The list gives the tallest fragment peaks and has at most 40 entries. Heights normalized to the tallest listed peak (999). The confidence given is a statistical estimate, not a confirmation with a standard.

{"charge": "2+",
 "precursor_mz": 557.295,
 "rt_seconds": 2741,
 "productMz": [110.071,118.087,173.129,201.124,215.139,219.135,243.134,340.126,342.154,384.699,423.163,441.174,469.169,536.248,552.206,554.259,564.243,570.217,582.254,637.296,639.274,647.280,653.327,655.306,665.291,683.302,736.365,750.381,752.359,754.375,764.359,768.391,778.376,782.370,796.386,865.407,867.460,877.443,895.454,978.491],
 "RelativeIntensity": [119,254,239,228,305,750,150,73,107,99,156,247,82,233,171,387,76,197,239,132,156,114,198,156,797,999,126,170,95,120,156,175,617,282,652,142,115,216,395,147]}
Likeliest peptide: IEDSHTLVTV, probability 98%
Mods: none | Theoretical neutral mass: 1112.5714 Da | Explained intensity: 72% | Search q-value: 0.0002 | Organism: Homo sapiens | Order not shown by the fragments: I1-E2, D3-H5
Fragment assignments:
  118.087 y1
  219.135 y2
  243.134 b2
  582.254 b5
  683.302 b6
  342.154 b6(2+)
  796.386 b7
  895.454 b8
  201.124 y2-H2O
  564.243 b5-H2O
  665.291 b6-H2O
  778.376 b7-H2O
  877.443 b8-H2O
  978.491 b9-H2O
  215.139 a2
  554.259 a5
  655.306 a6
  768.391 a7
  867.460 a8
  340.126 DSH internal
  441.174 DSHT internal
  469.169 EDSH internal
  110.071 immonium H

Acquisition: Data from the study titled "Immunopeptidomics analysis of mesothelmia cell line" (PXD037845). The sample derives from Homo sapiens. No digest: the peptides were measured without adding a protease. Spectrometer: Orbitrap Fusion.